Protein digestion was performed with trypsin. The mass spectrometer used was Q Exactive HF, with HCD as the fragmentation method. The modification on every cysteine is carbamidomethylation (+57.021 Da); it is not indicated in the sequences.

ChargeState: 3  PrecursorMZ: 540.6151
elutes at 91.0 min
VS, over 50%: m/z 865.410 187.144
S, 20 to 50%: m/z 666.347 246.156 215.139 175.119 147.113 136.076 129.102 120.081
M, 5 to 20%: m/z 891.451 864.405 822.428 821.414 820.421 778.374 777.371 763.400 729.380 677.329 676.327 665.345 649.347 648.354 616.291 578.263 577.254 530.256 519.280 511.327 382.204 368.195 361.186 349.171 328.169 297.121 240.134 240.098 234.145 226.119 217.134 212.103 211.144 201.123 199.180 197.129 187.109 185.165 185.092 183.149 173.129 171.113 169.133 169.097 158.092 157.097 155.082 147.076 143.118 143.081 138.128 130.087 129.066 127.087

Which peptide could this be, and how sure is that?
VKDGESLAGPFGLDSK (confidence 0.99)

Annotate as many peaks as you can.
F immonium = 120.081; y1-H2O = 129.102; y1-NH3 = 130.087; y1 = 147.113; b2-NH3 = 211.144; int(AGP) = 226.119; y2 = 234.145; y3 = 349.171; y7^2 = 382.204; y5 = 519.280; b6 = 616.291; y6 = 666.347; b7 = 729.380; y7 = 763.400; y8 = 820.421; y9 = 891.451

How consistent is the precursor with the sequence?
The theoretical m/z is 540.6140, which gives an error of +2.0 ppm.

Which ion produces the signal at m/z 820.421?
mz=820.421; ion=y8; description=the last 8 residues (GPFGLDSK), charge 1+

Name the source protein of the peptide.
Complex I-B14.7 (nduf-11, Q17512, Caenorhabditis elegans), residues 69 to 84.

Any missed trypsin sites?
1 skipped, after K2.